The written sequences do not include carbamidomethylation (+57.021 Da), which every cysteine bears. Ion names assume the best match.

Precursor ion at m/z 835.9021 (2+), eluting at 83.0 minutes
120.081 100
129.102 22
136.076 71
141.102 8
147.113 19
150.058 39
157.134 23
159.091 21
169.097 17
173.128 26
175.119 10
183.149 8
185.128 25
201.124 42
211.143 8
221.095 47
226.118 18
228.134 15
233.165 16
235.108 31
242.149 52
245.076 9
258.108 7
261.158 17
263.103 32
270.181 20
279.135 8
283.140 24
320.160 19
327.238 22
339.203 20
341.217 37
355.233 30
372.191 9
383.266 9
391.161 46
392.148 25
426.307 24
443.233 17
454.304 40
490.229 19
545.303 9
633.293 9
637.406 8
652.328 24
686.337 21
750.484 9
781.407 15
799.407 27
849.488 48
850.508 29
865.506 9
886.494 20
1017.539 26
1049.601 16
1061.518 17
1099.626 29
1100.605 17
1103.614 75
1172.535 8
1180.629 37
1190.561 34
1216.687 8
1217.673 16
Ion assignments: y1 +M = 150.058, y2 +A = 221.095, b2 +SL = 201.124, b6 = 686.337, b9 +IFD = 1061.518, b10 +E = 1190.561, b7-18 = 781.407, a2 = 173.128, internal LIQ = 355.233, internal FDE = 392.148, immonium F = 120.081
Leading candidate: SLIQEDIFDEFLAM
Confidence: 0.99
Other candidates: none in contention
PTMs: none | Molecular formula: C76H115N15O25S | Monoisotopic mass: 1669.7909 Da | Share of listed intensity explained: 25% | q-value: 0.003 | Specificity: one end was not made by the enzyme

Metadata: The sample was digested using trypsin. Peptides were fragmented with HCD and the spectra were recorded on Q Exactive.